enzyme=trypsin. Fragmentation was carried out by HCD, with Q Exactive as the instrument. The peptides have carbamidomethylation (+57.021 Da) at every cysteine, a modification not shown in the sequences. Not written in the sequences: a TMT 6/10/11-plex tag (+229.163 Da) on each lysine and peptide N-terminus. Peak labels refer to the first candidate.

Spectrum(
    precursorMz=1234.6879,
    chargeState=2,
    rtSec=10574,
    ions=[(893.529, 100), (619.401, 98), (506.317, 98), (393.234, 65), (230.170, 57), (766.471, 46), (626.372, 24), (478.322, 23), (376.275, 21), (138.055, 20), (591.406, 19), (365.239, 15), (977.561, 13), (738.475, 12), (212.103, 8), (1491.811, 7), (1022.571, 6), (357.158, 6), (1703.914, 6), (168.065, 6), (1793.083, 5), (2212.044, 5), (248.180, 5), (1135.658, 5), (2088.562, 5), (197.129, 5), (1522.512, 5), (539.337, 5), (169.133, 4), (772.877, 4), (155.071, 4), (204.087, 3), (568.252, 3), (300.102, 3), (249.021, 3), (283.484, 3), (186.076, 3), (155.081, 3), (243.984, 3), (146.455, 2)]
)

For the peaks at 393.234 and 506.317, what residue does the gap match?
The separation is 113.083, consistent with leucine or isoleucine (L/I) at residue mass 113.084.

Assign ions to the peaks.
y6 at 893.53; b3 at 619.40; b2 at 506.32; b1 at 393.23; cleaved tag at 230.17; b4 at 766.47; y3 at 626.37; a2 at 478.32; y1 at 376.28; a3 at 591.41; a1 at 365.24; b6 at 977.56; a4 at 738.48; int(PN) at 212.10; y11 at 1491.81; y7 at 1022.57; int(PVC) at 357.16; y8 at 1135.66; int(PV) at 197.13; y2 at 539.34; int(PV-CO) at 169.13; int(PNPVC) at 568.25; int(PG) at 155.08

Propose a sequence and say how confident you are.
YLIFPNPVCLEPGISYK, 99%

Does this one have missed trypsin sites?
No, none.

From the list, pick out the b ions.
b1, b2, b3, b4 and b6.